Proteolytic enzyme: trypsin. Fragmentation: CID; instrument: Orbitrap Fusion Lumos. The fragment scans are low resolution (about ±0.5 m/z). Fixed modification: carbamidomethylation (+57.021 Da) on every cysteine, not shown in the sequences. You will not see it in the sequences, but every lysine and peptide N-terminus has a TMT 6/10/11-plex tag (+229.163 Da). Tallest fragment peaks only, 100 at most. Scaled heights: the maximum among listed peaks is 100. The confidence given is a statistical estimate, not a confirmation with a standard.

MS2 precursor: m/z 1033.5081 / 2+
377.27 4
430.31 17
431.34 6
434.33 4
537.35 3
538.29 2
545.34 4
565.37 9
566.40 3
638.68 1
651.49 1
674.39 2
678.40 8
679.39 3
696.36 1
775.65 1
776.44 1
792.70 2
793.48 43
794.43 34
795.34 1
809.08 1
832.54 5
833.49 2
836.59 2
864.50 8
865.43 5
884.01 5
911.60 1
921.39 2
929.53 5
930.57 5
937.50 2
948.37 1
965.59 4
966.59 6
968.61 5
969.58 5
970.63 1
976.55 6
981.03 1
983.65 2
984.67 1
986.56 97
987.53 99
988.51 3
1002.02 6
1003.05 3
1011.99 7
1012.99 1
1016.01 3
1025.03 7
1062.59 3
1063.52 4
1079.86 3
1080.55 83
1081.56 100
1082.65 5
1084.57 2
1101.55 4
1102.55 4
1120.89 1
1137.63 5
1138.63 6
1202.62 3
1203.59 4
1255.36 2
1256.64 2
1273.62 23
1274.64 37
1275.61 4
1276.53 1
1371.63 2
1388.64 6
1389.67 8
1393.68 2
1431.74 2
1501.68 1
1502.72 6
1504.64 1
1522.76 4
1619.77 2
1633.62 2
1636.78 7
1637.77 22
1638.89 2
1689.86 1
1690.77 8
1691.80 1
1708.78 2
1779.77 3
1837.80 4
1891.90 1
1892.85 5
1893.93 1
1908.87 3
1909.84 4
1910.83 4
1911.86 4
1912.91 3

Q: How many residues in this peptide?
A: Peptide length = 18 residues.

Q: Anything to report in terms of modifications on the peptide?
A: No modifications to list.

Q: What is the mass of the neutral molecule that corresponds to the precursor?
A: By the relation M = (m/z − 1.00728) × 2, M is 2065.002 Da.

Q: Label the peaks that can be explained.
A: 430.31 -> y4, 545.34 -> y5, 674.39 -> y6, 832.54 -> y8, 929.53 -> y9, 986.56 -> y10, 1101.55 -> y11, 1202.62 -> y12, 1273.62 -> y13, 1388.64 -> y14, 377.27 -> b1, 434.33 -> b2, 565.37 -> b3, 678.40 -> b4, 793.48 -> b5, 864.50 -> b6, 965.59 -> b7, 1080.55 -> b8, 1137.63 -> b9, 1636.78 -> b14, 1891.90 -> b17, 968.61 -> y10-H2O, 1256.64 -> y13-NH3, 1062.59 -> b8-H2O, 1063.52 -> b8-NH3, 1690.77 -> b15-NH3, 537.35 -> a3, 431.34 -> y4 isotope, 566.40 -> b3 isotope, 679.39 -> b4 isotope, 833.49 -> y8 isotope, 865.43 -> b6 isotope, 1102.55 -> y11 isotope, 1691.80 -> b15-NH3 isotope

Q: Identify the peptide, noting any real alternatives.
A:
1. FGMLDATDGPGTEDAALR: 99%

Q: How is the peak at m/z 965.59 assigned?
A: The peak at m/z 965.59 is assigned to b7, which represents the first 7 residues (FGMLDAT), charge 1+.